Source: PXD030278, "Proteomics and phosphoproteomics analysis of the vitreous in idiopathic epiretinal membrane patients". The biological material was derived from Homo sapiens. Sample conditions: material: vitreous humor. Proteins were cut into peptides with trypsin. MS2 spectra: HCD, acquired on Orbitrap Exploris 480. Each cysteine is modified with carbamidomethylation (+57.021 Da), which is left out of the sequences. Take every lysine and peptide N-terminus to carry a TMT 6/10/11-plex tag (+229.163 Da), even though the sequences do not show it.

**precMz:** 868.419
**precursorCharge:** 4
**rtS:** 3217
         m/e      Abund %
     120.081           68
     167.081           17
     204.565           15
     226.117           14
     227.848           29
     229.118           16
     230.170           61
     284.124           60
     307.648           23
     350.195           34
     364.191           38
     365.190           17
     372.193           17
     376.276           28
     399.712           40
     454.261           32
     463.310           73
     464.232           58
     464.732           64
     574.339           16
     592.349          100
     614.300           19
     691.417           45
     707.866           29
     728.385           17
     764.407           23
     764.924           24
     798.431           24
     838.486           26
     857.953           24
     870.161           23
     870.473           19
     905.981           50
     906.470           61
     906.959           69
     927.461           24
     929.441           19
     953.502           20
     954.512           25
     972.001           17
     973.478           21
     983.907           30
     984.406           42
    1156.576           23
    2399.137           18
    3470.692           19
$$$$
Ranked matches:
* SHCIAEVENDEM[+15.9949]PADLPSLAADFVESK and a sodium ion in place of a proton (+21.982 Da), position not fixed by the fragments	fairly confident
* SHCIAEVENDEMP[+15.9949]ADLPSLAADFVESK + a sodium ion in place of a proton (+21.982 Da) (site open)	doubtful
Too few site-determining ions to place the modification firmly.
Source protein: Albumin (ALB, P02768)
Residues: 311-337
Species: Homo sapiens
Annotated peaks under the best match: 120.081 imm. F, 229.118 internal EV, 230.170 tag ion, 284.124 internal PAD, 307.648 b3++, 364.191 b4++, 376.276 y1+, 399.712 b5++, 454.261 b2+, 463.310 y2+, 464.232 b6++, 464.732 b6++ iso1, 574.339 y3-H2O+, 592.349 y3+, 614.300 b3+, 691.417 y4+, 707.866 y11++, 764.407 y12++, 838.486 y5+, 905.981 y15++, 927.461 b6+